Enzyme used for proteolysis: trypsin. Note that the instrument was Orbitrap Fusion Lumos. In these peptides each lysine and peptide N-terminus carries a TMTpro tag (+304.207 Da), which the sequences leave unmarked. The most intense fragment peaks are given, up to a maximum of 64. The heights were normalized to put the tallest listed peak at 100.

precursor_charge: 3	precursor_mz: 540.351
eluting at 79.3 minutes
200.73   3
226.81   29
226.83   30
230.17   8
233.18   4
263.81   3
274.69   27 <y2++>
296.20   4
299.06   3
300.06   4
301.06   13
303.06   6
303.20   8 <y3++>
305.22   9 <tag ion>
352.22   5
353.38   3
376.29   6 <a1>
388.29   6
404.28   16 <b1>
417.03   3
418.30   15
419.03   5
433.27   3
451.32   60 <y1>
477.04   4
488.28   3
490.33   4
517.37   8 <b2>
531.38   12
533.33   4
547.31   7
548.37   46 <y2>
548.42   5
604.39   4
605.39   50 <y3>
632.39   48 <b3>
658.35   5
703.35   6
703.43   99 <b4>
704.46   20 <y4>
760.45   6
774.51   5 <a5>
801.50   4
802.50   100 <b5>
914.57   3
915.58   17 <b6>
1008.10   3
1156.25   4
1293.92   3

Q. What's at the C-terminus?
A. Lysine (K).

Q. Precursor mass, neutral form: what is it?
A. Taking the proton mass 1.00728 off the m/z and then multiplying by 3 gives 1618.031 Da.

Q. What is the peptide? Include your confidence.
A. {"VIDAVIVGPK": 0.99}

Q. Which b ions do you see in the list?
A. b1, b2, b3, b4, b5 and b6.

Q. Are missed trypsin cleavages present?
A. Missed cleavages: none.

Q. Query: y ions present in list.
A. y1, y2, y3 and y4.